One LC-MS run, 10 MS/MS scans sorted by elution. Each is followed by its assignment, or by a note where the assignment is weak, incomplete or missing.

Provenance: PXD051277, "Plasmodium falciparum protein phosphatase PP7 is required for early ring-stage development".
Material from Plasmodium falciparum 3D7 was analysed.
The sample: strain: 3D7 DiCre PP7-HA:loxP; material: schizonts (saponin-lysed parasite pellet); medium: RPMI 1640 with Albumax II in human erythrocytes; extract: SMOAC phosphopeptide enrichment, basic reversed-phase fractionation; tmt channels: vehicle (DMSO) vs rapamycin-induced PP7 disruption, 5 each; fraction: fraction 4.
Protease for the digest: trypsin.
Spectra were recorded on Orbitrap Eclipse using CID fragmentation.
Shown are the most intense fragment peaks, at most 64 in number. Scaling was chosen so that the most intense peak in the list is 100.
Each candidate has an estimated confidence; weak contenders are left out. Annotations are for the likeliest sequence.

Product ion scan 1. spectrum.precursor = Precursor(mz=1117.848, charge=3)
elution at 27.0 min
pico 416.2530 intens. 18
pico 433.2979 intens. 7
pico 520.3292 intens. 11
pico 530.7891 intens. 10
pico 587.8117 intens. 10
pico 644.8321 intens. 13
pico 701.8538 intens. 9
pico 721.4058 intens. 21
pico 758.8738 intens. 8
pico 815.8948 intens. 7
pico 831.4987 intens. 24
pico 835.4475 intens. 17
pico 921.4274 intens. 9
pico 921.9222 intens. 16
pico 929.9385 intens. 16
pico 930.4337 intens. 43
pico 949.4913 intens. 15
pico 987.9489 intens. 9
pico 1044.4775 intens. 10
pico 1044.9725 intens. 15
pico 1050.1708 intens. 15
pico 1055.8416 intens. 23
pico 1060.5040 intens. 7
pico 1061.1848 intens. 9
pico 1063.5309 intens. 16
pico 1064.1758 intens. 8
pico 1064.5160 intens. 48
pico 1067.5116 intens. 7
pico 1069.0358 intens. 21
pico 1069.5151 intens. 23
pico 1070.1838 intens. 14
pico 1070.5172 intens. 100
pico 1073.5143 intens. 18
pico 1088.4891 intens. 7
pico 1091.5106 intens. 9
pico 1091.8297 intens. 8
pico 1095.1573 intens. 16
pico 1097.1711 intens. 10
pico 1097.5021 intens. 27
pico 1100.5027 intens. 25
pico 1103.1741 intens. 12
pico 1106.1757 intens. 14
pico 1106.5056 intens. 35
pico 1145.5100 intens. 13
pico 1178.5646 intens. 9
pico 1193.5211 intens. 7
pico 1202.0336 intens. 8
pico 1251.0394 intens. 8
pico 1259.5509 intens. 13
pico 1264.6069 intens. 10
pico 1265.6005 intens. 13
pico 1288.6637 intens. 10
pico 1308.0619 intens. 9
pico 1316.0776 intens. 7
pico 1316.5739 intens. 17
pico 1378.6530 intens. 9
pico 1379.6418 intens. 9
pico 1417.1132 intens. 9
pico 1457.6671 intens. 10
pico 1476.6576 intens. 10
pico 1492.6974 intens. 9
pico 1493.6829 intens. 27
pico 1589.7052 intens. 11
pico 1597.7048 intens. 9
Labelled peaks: -
Proposed peptide: none found

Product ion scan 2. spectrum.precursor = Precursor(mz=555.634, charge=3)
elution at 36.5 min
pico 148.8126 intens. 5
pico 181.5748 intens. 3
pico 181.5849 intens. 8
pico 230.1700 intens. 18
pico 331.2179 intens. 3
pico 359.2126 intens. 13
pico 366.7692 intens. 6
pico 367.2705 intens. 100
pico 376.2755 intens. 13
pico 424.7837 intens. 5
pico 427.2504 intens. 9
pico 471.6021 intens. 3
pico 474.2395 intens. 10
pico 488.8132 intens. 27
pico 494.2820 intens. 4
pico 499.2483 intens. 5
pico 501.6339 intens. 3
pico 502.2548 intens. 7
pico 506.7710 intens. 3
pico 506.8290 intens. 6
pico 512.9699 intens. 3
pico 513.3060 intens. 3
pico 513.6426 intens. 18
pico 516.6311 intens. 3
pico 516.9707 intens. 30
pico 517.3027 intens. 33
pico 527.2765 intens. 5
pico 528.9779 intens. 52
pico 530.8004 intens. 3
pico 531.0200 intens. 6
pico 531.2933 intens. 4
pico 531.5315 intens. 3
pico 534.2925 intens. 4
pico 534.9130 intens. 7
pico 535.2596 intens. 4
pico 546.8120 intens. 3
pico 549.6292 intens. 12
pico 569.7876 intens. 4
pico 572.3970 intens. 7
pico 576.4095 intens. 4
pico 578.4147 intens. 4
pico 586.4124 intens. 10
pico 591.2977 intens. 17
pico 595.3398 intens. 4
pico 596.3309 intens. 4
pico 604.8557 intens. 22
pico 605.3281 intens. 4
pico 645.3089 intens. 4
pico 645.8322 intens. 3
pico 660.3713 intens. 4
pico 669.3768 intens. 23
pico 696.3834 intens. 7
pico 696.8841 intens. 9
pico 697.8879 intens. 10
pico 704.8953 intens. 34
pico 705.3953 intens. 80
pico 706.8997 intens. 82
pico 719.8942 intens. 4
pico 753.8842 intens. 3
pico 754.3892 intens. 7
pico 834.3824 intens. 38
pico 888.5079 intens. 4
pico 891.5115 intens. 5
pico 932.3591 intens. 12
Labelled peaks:
376.2755 → y1
367.2705 → y2++
424.7837 → y3++
488.8132 → y4++
359.2126 → b1
932.3591 → b5
645.3089 → b6++
331.2179 → a1
549.6292 → precursor-H2O+++
230.1700 → whole tag
Proposed peptide: (+229.16)-EY(+79.97)SQDK(+229.16)K(+229.16) (55%) / (+229.16)-EDNYT(+79.97)K(+229.16)K(+229.16) (10%) / something unlisted (35%)

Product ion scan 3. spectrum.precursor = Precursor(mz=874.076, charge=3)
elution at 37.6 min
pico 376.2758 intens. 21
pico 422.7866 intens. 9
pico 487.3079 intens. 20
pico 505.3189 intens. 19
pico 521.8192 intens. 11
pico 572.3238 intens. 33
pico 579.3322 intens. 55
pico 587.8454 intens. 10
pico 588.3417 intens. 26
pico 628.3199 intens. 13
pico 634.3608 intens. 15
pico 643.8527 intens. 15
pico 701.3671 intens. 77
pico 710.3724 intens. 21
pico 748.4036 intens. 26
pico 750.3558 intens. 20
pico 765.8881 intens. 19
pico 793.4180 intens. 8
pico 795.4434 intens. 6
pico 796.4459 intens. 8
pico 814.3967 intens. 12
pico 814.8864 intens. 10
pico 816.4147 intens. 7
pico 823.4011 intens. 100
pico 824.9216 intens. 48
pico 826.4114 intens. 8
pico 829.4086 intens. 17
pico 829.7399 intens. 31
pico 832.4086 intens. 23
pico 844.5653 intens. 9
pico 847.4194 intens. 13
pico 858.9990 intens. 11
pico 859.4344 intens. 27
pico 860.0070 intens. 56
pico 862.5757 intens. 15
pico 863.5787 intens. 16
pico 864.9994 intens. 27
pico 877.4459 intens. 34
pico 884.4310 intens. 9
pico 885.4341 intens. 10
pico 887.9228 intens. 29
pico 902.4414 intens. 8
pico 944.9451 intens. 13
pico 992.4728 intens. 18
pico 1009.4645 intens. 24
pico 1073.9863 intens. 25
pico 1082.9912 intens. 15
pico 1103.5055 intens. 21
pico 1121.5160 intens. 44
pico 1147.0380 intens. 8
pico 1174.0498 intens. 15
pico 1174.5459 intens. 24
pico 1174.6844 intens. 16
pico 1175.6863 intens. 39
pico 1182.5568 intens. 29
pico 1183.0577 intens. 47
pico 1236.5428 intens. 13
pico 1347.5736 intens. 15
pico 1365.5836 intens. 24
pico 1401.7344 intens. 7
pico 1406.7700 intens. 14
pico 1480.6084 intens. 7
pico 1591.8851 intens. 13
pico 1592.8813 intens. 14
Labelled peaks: -
Proposed peptide: no reliable match

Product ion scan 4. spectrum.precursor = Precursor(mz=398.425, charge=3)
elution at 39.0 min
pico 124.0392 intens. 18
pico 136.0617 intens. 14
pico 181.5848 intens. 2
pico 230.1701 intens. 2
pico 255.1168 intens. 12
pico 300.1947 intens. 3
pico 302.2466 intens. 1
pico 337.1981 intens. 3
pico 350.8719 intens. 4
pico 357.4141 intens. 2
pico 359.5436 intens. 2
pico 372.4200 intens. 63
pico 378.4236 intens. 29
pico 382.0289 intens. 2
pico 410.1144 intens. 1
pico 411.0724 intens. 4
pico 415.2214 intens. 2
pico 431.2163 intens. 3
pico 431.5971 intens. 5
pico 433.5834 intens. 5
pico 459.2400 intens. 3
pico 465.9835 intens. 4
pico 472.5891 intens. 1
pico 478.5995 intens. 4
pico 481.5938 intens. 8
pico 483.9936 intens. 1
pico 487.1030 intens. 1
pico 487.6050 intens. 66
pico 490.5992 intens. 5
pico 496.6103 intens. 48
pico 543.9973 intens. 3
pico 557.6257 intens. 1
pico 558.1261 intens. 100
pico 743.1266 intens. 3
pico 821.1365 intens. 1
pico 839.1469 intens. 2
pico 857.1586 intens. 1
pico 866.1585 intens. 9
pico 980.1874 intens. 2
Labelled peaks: -
Proposed peptide: unassigned

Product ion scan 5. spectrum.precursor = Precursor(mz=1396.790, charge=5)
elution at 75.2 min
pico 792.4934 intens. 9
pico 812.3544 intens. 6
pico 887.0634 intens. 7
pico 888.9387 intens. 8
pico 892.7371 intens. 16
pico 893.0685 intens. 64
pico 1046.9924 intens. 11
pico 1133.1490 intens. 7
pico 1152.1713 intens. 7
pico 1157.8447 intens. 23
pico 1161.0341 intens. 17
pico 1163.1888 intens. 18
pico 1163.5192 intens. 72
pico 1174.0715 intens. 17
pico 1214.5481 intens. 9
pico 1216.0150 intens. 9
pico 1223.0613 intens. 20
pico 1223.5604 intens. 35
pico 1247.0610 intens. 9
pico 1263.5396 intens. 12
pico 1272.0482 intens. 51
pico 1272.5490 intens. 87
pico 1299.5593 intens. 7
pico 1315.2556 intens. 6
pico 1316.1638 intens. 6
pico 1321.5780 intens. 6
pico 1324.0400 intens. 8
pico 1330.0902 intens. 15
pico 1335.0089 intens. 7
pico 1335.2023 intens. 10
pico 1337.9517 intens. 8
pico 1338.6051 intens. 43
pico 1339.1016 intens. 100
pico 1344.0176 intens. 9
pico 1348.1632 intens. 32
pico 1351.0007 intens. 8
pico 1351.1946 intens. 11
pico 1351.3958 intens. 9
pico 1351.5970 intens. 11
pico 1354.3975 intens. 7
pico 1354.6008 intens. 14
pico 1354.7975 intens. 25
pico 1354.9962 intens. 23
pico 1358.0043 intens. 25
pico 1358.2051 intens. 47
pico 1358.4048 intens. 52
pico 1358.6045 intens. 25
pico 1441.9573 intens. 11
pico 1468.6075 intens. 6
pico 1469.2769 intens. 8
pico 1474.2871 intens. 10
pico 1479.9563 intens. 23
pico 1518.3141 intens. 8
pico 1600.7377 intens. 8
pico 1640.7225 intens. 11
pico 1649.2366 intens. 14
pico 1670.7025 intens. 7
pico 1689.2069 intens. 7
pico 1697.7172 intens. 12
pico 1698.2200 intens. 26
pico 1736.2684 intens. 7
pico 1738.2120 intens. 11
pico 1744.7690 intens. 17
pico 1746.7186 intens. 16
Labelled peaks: -
Proposed peptide: no peptide assigned

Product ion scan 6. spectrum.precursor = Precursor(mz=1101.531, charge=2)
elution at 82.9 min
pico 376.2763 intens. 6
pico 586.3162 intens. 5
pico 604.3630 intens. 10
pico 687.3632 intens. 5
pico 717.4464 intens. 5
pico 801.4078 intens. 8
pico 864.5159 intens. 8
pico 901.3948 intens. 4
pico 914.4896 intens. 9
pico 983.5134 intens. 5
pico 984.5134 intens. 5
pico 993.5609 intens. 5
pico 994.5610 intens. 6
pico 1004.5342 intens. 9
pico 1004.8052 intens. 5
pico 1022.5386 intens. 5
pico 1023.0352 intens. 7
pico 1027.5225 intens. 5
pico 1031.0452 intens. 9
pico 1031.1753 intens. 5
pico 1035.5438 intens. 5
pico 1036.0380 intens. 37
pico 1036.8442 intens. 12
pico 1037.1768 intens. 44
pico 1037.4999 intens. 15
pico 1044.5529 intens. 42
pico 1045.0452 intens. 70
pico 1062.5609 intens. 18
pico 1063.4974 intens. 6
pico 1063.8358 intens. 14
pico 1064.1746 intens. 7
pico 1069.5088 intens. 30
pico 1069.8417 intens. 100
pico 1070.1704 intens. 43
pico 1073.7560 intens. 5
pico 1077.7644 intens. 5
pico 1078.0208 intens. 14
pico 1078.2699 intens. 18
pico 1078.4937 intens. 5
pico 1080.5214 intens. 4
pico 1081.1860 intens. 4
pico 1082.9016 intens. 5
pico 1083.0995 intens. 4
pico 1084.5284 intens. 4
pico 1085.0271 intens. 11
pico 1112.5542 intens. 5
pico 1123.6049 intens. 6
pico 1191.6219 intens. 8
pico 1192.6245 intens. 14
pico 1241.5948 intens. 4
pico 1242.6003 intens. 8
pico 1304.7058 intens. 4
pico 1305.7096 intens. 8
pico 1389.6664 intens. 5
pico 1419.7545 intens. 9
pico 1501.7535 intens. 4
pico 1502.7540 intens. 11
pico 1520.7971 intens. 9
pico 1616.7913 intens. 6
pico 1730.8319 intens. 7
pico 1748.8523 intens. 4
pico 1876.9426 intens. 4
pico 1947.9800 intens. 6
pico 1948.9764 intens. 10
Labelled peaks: -
Proposed peptide: not identified

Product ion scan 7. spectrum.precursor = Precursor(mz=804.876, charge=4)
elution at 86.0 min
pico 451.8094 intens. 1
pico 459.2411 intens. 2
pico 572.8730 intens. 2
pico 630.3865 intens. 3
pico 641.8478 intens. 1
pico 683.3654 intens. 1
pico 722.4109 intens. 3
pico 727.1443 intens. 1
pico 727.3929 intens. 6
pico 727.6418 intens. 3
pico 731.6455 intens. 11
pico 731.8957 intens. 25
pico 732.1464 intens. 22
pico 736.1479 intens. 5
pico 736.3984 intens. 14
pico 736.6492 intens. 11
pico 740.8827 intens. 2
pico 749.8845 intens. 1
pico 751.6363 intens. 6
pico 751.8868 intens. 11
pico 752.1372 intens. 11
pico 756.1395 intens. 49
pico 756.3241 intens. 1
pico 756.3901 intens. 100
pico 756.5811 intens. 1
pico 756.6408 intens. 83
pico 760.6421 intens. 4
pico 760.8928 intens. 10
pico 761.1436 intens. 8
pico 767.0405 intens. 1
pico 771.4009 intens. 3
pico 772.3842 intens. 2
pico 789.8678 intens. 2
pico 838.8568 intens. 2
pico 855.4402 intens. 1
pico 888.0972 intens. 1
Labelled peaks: -
Proposed peptide: none found

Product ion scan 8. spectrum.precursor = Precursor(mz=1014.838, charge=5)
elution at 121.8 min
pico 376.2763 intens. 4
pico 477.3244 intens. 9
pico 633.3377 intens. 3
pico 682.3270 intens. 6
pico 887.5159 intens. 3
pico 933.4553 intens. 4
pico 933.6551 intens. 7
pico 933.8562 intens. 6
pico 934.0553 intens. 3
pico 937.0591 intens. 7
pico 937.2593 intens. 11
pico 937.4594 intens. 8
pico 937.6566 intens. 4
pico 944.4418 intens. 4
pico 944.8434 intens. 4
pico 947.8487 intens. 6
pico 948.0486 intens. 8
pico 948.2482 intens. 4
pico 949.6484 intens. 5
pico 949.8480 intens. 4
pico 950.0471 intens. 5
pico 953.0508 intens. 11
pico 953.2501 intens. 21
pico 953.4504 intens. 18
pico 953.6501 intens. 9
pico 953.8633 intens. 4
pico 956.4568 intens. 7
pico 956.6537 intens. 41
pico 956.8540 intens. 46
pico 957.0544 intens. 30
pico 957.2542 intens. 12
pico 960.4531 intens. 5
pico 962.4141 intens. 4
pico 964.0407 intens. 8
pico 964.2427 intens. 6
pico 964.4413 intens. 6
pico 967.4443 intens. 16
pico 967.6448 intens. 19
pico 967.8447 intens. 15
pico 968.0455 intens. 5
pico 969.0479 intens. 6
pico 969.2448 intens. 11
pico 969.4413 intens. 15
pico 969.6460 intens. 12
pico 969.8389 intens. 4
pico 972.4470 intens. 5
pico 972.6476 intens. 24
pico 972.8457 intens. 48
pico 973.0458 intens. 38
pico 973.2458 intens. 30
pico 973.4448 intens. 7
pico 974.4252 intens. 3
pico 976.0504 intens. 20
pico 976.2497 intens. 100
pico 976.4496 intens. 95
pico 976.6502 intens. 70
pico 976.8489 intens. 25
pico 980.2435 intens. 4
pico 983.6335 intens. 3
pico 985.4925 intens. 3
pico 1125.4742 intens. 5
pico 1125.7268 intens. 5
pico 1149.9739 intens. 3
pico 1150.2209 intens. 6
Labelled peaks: -
Proposed peptide: unassigned

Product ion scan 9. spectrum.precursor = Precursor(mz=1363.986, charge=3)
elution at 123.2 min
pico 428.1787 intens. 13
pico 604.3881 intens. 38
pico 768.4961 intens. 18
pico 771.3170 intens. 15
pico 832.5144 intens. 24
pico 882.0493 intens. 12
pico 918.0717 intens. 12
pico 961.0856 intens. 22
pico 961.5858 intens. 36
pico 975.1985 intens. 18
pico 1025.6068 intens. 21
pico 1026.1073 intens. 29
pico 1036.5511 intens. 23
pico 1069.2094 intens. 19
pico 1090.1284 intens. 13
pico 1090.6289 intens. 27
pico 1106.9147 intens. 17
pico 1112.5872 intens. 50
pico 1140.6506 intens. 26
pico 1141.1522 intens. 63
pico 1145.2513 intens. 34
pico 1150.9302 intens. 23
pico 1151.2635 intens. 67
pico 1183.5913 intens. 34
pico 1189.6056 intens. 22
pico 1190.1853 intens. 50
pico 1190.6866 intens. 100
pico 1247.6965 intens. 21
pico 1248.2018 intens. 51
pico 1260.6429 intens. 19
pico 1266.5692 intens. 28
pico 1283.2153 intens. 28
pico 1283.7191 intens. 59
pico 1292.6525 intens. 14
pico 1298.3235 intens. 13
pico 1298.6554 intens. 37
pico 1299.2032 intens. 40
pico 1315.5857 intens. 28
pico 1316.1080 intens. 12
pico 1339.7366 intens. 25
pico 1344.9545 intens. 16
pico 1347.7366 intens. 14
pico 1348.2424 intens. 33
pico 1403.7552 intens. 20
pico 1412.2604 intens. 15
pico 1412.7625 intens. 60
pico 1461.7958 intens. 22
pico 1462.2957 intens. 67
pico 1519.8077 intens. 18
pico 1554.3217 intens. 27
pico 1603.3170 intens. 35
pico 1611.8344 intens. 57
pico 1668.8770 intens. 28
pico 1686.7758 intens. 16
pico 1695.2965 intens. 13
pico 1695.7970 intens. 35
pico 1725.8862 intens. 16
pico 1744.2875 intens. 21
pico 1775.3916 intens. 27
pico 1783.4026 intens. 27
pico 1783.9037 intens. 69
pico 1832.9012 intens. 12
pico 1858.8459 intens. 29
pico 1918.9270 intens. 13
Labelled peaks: -
Proposed peptide: no peptide assigned

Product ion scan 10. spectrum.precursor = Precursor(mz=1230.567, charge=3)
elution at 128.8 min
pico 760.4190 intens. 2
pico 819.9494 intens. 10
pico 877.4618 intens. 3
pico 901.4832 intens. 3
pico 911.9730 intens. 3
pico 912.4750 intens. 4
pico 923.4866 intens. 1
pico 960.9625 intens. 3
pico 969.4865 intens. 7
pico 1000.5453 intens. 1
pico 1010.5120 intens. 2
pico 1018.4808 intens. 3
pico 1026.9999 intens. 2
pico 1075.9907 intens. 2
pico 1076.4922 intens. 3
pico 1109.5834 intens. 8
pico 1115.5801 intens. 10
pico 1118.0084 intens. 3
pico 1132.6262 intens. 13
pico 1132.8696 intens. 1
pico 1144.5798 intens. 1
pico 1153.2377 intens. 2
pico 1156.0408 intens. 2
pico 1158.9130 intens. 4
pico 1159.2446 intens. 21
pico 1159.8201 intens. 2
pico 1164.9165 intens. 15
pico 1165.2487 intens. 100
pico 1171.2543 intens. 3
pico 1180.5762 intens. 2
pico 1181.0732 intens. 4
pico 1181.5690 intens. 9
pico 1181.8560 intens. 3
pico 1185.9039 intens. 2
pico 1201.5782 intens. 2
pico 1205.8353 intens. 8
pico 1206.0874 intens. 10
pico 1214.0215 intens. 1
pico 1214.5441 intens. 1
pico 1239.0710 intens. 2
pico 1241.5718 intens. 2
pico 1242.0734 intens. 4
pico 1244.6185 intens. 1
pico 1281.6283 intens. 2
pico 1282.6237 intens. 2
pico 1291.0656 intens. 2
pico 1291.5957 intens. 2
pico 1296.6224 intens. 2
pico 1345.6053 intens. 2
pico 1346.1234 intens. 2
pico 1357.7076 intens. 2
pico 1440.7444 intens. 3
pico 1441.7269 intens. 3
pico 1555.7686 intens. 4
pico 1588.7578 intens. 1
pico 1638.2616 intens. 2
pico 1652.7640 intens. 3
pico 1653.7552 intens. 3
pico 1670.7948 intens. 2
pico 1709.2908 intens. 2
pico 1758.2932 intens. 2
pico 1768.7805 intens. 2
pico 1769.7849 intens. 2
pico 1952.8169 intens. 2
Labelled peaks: -
Proposed peptide: unassigned